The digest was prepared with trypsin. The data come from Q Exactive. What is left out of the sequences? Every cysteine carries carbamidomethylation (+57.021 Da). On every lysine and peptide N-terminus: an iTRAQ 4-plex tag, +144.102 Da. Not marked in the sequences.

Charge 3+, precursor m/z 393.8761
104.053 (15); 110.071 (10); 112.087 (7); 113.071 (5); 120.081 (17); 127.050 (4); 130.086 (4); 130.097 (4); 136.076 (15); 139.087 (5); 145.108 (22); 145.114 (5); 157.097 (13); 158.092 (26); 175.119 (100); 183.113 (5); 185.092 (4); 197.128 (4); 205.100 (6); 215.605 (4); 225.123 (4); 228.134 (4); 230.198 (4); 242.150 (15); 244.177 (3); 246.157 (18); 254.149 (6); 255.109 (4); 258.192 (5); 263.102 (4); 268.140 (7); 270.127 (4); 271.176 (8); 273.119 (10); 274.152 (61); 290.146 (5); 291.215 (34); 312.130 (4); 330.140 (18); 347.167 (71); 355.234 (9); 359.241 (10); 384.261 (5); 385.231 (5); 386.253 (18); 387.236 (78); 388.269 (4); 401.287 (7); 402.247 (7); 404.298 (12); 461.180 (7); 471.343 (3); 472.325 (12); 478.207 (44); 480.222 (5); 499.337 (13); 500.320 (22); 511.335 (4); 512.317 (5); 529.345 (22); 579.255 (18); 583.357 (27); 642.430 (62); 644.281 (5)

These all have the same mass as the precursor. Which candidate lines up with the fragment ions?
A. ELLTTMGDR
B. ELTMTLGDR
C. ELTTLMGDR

A (ELLTTMGDR).

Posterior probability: 99%
Peak labels: 104.053 is immonium M; 112.087 is immonium R-NH3; 145.108 is tag ion; 158.092 is y1-NH3; 175.119 is y1; 246.157 is a1; 273.119 is y2-NH3; 274.152 is b1; 290.146 is y2; 330.140 is y3-NH3; 347.167 is y3; 359.241 is a2; 387.236 is b2; 461.180 is y4-NH3; 472.325 is a3; 478.207 is y4; 500.320 is b3; 579.255 is y5; 583.357 is b4-H2O